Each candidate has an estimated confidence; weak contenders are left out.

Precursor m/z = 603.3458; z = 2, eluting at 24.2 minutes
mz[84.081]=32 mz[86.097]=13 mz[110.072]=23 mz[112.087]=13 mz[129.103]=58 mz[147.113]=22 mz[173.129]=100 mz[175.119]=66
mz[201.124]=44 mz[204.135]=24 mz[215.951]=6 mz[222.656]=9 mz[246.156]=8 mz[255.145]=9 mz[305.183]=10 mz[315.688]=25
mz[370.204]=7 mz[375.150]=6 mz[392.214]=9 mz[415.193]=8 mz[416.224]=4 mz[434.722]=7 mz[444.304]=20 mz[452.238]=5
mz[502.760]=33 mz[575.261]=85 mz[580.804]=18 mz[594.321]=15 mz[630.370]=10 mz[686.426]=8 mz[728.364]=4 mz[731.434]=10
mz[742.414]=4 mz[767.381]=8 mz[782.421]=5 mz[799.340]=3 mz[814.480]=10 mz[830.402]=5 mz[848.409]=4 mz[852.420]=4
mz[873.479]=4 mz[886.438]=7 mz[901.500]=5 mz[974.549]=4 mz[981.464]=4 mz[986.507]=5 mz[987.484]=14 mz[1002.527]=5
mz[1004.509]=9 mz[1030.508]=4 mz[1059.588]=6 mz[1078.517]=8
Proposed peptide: TRTTILQSTGK [90%]
Error: -0.4 ppm
Bond coverage: 5 of 10
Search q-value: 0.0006
Observed mass: 1204.677 Da
Residues the ladder does not order: T1-L6
Assigned peaks: y1-H2O+ = 129.103, immonium K-NH3 = 84.081, y2+ = 204.135, y1+ = 147.113, immonium L/I = 86.097, immonium R-NH3 = 112.087, y3+ = 305.183, b7+ = 814.480, y4+ = 392.214, b6+ = 686.426, b10+ = 1059.588, b8+ = 901.500

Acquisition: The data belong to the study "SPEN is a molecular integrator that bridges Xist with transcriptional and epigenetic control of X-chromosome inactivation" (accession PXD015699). Sampled organism(s): Mus musculus. The sample: material: nuclear extract; extract: GFP-trap immunoprecipitate. Cleavage enzyme: trypsin. Fragmentation was carried out by HCD, with Q Exactive HF-X as the instrument.